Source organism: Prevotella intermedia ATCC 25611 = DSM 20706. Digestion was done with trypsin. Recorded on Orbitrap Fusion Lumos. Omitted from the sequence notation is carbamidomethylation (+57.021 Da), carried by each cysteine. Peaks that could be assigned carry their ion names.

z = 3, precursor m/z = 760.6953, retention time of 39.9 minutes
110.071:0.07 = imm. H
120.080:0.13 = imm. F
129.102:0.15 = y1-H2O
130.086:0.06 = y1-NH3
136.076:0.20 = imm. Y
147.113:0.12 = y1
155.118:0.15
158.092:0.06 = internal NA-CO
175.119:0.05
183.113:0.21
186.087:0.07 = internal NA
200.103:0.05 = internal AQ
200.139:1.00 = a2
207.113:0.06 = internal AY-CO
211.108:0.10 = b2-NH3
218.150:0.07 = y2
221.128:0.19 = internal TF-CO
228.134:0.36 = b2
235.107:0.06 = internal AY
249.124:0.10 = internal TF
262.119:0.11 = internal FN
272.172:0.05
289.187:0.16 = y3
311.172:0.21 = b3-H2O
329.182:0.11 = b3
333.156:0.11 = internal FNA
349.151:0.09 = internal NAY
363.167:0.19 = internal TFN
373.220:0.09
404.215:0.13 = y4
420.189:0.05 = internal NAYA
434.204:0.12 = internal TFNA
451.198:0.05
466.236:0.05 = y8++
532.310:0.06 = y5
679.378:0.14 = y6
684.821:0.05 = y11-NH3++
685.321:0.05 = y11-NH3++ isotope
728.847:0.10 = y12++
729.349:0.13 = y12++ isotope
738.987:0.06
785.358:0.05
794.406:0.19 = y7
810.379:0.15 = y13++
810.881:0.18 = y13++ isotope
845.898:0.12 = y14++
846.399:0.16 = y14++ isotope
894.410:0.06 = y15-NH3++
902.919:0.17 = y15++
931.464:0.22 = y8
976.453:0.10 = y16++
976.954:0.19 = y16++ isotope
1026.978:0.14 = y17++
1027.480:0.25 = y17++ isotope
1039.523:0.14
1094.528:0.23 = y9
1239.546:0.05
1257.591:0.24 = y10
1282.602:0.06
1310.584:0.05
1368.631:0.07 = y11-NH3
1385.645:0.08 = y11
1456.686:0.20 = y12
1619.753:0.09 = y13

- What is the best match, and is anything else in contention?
  NLTFNAYAQYYHDFKDAAK - 0.99

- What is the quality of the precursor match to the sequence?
  Compared with the calculated m/z (760.6955), the error amounts to -0.3 ppm.

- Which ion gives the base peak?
  At m/z 200.139 the ion is a2, which denotes the first 2 residues (NL), charge 1+, minus CO.